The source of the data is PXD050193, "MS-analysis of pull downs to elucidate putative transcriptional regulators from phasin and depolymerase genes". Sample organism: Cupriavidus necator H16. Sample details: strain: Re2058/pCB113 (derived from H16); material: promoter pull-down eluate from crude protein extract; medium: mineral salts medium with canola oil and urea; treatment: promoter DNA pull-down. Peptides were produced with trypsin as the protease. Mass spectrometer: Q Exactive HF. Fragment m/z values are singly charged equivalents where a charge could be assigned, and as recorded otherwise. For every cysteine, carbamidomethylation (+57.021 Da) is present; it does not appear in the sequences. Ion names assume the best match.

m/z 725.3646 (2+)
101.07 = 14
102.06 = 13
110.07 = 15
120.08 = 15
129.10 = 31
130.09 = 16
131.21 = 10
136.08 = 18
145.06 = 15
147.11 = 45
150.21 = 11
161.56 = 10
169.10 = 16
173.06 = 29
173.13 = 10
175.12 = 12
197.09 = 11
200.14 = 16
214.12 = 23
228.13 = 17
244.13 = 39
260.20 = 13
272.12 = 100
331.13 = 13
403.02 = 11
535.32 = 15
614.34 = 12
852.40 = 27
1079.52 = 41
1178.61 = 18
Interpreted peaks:
101.07  Imm-Q
120.08  Imm-F
129.10  y1-H2O
130.09  y1-NH3
145.06  a2
147.11  y1
173.06  b2
200.14  internal-NL-CO
214.12  internal-VN
228.13  internal-NL
244.13  a3
260.20  y2
272.12  b3
331.13  internal-SDQ
535.32  y4
852.40  y7
1079.52  y9
1178.61  y10
Potential peptides:
  DGVVNLDSDQFIK: 99%
Calculated mass: 1448.7147 Da
Matched intensity: 77%
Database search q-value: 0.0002
Source protein: D,D-heptose 1,7-bisphosphate phosphatase (gmhB, Q0KEA1)
Taxon: Cupriavidus necator
Measured neutral mass: 1448.715 Da